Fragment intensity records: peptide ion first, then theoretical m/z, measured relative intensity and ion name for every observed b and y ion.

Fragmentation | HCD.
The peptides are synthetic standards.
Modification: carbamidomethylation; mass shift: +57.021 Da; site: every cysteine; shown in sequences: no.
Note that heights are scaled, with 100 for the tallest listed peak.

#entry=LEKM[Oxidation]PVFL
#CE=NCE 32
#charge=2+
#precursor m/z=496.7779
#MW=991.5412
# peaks
- (132.102, 36) [y1]
- (243.134, 30) [b2]
- (279.170, 100) [y2]
- (308.162, 6) [b5++]
- (357.696, 14) [b6++]
- (371.229, 20) [b3]
- (431.231, 4) [b7++]
- (475.292, 19) [y4]
- (518.264, 35) [b4]
- (615.317, 11) [b5]
- (622.327, 5) [y5]
- (714.385, 46) [b6]
- (750.422, 30) [y6]
- (861.454, 13) [b7]
- (879.464, 10) [y7]

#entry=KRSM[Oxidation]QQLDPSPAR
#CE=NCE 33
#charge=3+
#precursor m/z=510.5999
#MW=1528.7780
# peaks
- (175.119, 7) [y1]
- (264.150, 17) [y5++]
- (321.664, 1) [y6++]
- (324.168, 6) [b5++]
- (343.209, 10) [y3]
- (388.198, 8) [b6++]
- (430.241, 7) [y4]
- (444.740, 6) [b7++]
- (502.253, 33) [b8++]
- (519.271, 2) [b4]
- (527.294, 100) [y5]
- (594.296, 1) [b10++]
- (642.321, 13) [y6]
- (647.329, 2) [b5]
- (701.349, 1) [y12++]
- (755.405, 5) [y7]
- (775.388, 2) [b6]
- (1003.499, 2) [b8]

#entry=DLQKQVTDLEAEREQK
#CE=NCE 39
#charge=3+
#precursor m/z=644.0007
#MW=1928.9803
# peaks
- (138.089, 8) [y2++]
- (147.113, 38) [y1]
- (229.118, 92) [b2]
- (275.171, 16) [y2]
- (280.661, 6) [y4++]
- (307.169, 3) [b5++]
- (345.182, 2) [y5++]
- (357.177, 42) [b3]
- (380.701, 18) [y6++]
- (404.214, 6) [y3]
- (407.227, 6) [b7++]
- (445.222, 11) [y7++]
- (464.740, 2) [b8++]
- (485.272, 15) [b4]
- (501.764, 18) [y8++]
- (559.278, 6) [y9++]
- (560.315, 29) [y4]
- (609.802, 11) [y10++]
- (613.330, 40) [b5]
- (659.336, 7) [y11++]
- (689.358, 30) [y5]
- (712.399, 16) [b6]
- (723.365, 7) [y12++]
- (760.395, 100) [y6]
- (787.413, 9) [y13++]
- (813.446, 5) [b7]
- (828.415, 5) [b14++]
- (851.442, 2) [y14++]
- (889.437, 75) [y7]
- (928.473, 18) [b8]
- (1002.521, 37) [y8]
- (1041.557, 2) [b9]
- (1117.548, 28) [y9]
- (1218.596, 38) [y10]
- (1317.664, 19) [y11]
- (1445.723, 8) [y12]

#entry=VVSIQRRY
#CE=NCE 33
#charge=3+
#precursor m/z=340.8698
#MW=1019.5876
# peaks
- (182.081, 4) [y1]
- (199.144, 5) [b2]
- (311.675, 2) [y4++]
- (338.182, 7) [y2]
- (368.217, 5) [y5++]
- (411.733, 100) [y6++]
- (461.267, 90) [y7++]
- (622.342, 2) [y4]
- (822.458, 1) [y6]